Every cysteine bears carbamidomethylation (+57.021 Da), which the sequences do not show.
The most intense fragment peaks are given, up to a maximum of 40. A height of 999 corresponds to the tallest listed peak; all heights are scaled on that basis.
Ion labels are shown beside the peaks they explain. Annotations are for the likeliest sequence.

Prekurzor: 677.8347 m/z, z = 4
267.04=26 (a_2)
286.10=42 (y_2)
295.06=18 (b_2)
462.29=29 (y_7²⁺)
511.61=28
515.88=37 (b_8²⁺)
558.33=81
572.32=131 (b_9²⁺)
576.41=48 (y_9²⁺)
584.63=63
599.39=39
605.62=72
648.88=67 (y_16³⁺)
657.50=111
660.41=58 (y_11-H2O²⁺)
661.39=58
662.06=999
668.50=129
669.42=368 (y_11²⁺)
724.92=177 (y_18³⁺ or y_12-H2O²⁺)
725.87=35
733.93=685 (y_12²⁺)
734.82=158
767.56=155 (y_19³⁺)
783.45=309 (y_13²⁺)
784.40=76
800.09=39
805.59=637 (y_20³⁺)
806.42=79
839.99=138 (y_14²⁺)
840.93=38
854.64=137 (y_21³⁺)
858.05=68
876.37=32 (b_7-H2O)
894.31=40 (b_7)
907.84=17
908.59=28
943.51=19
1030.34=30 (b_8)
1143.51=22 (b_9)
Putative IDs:
1. M(ox)FNQDIEK(+8)LVEGEEVVR(+10)ENETR(+10) [0.99]
PTMs: oxidation on M1, a heavy SILAC label on K8, a heavy SILAC label on R17 and a heavy SILAC label on R22 | Precursor mass error: -0.8 ppm | Share of listed intensity explained: 60% | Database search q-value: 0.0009 | From protein: Interferon-induced GTP-binding protein Mx2 (MX2, P20592) | Protein positions: 428-449 | Taxon: Homo sapiens

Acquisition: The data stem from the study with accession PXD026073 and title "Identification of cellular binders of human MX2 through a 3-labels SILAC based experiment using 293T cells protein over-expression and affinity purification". Species: Homo sapiens. Experimental condition: strain: 293T; material: cell lysate; extract: streptavidin affinity purification. Digestion was done with trypsin. The mass spectrometer used for acquisition was LTQ Orbitrap Velos. Fragment m/z values are accurate only to about 0.5.